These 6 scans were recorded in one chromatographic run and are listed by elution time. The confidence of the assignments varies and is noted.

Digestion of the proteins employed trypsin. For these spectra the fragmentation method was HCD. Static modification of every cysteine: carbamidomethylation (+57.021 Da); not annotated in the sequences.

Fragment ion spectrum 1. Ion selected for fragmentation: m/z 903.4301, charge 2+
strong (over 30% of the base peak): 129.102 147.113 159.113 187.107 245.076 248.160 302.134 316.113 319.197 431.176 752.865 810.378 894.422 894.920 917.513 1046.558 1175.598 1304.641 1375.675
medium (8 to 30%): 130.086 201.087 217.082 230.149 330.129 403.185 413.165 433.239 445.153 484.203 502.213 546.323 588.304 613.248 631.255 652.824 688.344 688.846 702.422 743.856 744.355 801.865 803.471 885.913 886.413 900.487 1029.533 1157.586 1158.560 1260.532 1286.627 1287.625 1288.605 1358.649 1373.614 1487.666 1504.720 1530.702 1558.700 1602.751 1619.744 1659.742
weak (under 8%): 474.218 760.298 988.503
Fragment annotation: no assignments
Best hit: none found

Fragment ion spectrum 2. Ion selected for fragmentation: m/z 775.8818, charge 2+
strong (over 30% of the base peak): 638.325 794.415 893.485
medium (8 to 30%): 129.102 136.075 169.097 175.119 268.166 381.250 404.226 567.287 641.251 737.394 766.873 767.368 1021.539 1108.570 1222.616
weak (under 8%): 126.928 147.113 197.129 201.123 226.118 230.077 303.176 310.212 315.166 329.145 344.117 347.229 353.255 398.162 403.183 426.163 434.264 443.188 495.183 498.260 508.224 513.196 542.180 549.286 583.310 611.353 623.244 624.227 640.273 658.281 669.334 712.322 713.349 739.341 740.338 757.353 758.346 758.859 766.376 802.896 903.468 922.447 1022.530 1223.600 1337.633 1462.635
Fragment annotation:
136.075: Imm-Y
175.119: y1
230.077: int NN[Deamidated]
303.176: y2
315.166: int SQV
329.145: b3
344.117: int NN[Deamidated]N
404.226: y3
426.163: b4-NH3
443.188: b4
513.196: b5-NH3
567.287: y4
638.325: y5
640.273: b6-H2O
641.251: b6-NH3
658.281: b6
669.334: y12^2+
737.394: y6
739.341: b7-H2O
757.353: b7
766.873: precursor-H2O^2+
767.368: precursor-NH3^2+
794.415: y7
893.485: y8
1021.539: y9
1108.570: y10
1222.616: y11
1337.633: y12
Best hit: VNN[Deamidated]NSQVGVAYTQR, likely, 75% / VN[Deamidated]NNSQVGVAYTQR, unlikely, 20%

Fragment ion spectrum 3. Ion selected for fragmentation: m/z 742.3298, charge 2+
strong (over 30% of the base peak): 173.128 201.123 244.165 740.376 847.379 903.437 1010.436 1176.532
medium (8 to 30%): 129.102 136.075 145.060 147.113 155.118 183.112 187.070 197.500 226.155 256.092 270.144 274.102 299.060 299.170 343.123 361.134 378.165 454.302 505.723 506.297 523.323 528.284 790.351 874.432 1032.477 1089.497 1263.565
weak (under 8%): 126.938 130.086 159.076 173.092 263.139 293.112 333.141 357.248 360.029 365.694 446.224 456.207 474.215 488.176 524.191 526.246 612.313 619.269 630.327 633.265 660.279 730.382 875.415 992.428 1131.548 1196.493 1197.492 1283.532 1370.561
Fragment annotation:
129.102: y1-H2O
130.086: y1-NH3
136.075: Imm-Y
145.060: int SG
147.113: y1
159.076: int GE-CO
173.128: a2
183.112: b2-H2O
187.070: int GE
201.123: b2
226.155: y2-H2O
244.165: y2
256.092: int SGE-H2O
270.144: b3-H2O
274.102: int SGE
293.112: int EY
357.248: y3
361.134: int SSGE
446.224: a5
456.207: b5-H2O
474.215: b5
505.723: y8^2+
619.269: b6-H2O
630.327: y5
633.265: y11-H2O^2+
790.351: y6
847.379: y7
1010.436: y8
1196.493: y10
1197.492: y10 iso1
1283.532: y11
1370.561: y12
Best hit: LSSGEYGCCP[Oxidation]LPK, probable, 90%
Modified residues: oxidation on P10; Precursor mass error: -2.2 ppm

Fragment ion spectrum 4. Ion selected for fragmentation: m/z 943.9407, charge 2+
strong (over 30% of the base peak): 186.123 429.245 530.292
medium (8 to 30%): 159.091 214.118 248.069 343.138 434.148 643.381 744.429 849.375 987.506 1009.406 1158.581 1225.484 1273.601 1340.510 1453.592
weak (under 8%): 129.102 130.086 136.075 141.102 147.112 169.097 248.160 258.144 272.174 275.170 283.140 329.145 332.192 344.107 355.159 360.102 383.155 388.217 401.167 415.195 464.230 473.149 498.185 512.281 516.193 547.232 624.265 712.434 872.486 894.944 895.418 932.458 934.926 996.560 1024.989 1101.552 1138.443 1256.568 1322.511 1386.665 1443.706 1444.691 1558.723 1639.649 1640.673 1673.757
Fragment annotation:
129.102: y1-H2O
130.086: y1-NH3
147.112: y1
186.123: a2
214.118: b2
258.144: y2-NH3
275.170: y2
283.140: int PGQ
329.145: b3
332.192: y3
401.167: int DN[Deamidated]GL
429.245: y4
512.281: y5-H2O
530.292: y5
643.381: y6
744.429: y7
872.486: y8
934.926: precursor-H2O^2+
987.506: y9
1101.552: y10
1158.581: y11
1256.568: y12-NH3
1273.601: y12
1443.706: y14
1558.723: y15
1673.757: y16
Best hit: NVDN[Deamidated]GLDGNDQTLTPGQK, confident, 98%
Modified residues: deamidation on N4; Precursor mass error: +0.8 ppm

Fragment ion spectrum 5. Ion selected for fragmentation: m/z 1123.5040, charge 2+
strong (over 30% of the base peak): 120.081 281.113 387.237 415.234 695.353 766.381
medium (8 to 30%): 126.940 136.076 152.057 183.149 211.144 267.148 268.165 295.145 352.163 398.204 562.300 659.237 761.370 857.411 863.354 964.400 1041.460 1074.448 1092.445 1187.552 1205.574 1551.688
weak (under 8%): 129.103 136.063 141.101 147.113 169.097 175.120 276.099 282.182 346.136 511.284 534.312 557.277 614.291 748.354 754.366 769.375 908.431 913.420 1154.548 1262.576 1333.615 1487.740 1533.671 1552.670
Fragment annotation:
120.081: Imm-F
141.101: int PA-CO
169.097: int PA
183.149: int PL-CO
211.144: int PL
267.148: int FF-CO
268.165: int PLG
276.099: int GAM[Oxidation]
281.113: y2
282.182: int APL
295.145: int FF
346.136: b5
352.163: int GFF
398.204: int PATQ
415.234: int PLGF
562.300: int PLGFF
695.353: y6
748.354: y7-H2O
766.381: y7
863.354: b10
913.420: y8
964.400: b11
1041.460: y10
1074.448: b12-H2O
1092.445: b12
1154.548: y11
1187.552: b13-H2O
1262.576: b14
1333.615: b15
1533.671: b17-H2O
1551.688: b17
Best hit: GGGSSSFDPATQIGAM[Oxidation]APLGFFD, probable, 90%
Modified residues: oxidation on M16; Precursor mass error: -2.8 ppm; Cleavage: one end was not made by the enzyme

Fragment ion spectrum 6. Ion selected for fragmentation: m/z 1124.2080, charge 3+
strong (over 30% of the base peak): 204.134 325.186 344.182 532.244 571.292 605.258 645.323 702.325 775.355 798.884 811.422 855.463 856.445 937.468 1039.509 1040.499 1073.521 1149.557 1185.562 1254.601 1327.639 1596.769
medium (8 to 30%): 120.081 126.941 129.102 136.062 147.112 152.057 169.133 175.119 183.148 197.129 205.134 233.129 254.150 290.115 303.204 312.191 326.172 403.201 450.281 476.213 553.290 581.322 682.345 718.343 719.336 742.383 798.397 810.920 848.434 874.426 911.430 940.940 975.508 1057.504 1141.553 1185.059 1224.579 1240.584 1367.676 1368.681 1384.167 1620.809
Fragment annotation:
120.081: Imm-F
175.119: y1
254.150: int PVG
325.186: int APVG
450.281: y3
476.213: b4
605.258: b5
702.325: int PVGFWD
718.343: b6
775.355: b7
798.884: y15^2+
874.426: b8
937.468: y8
1073.521: b10
1149.557: y21^2+
1185.059: y22^2+
1224.579: y11
1240.584: y23-NH3^2+
1596.769: y15
Best hit: AFE[Methyl]NELGVQAPVGFWDPAGFTADGSVEDFKR, unlikely, 30%